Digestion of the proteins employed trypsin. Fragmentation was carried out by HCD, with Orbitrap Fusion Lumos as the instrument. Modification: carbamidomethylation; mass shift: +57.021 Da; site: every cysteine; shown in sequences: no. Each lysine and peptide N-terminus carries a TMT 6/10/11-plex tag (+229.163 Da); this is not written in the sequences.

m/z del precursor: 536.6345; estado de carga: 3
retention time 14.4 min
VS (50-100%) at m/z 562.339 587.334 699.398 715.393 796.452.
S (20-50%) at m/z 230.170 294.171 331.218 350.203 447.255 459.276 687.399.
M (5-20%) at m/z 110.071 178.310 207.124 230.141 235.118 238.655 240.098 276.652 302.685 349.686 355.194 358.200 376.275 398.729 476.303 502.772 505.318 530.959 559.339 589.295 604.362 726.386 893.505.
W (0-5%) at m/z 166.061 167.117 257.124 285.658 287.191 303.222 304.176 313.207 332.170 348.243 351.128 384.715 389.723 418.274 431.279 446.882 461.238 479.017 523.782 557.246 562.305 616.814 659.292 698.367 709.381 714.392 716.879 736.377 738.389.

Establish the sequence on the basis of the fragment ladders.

For precursor m/z 536.6345 and charge 3+: neutral mass 1606.882 Da.

In the y series, reading runs from the C-terminus and begins at water plus a proton (19.018):
y1 376.275: +357.257 = K(+229.16)
y2 505.318: +129.043 = E
y3 562.339: +57.021 = G
y4 699.398: +137.059 = H
y5 796.452: +97.054 = P
y6 893.505: +97.053 = P
Gap from the last y ion to MH+: 714.38 = a gap that this step does not resolve

In the b series, reading runs from the N-terminus and begins at a proton (1.007):
b1 331.218: +330.211 = T with the terminal +229.16
b2 459.276: +128.058 = Q
b3 587.334: +128.058 = Q
b4 715.393: +128.059 = Q

The peptide matched here is TQQQPPHGEK; its mass is calculated as 1606.883 Da.

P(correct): 99%
Fragment matches: [(376.275, "y1"), (505.318, "y2"), (562.339, "y3"), (699.398, "y4"), (350.203, "y4++"), (796.452, "y5"), (398.729, "y5++"), (893.505, "y6"), (447.255, "y6++"), (331.218, "b1"), (459.276, "b2"), (587.334, "b3"), (715.393, "b4"), (523.782, "b7++"), (616.814, "b9++"), (389.723, "y5-H2O++"), (502.772, "y7-NH3++"), (698.367, "b4-NH3"), (303.222, "a1"), (431.279, "a2"), (559.339, "a3"), (687.399, "a4"), (530.959, "parent-NH3+++"), (207.124, "int PH-CO"), (235.118, "int PH"), (257.124, "int QQ"), (332.170, "int PPH"), (110.071, "immonium H"), (230.170, "cleaved tag")]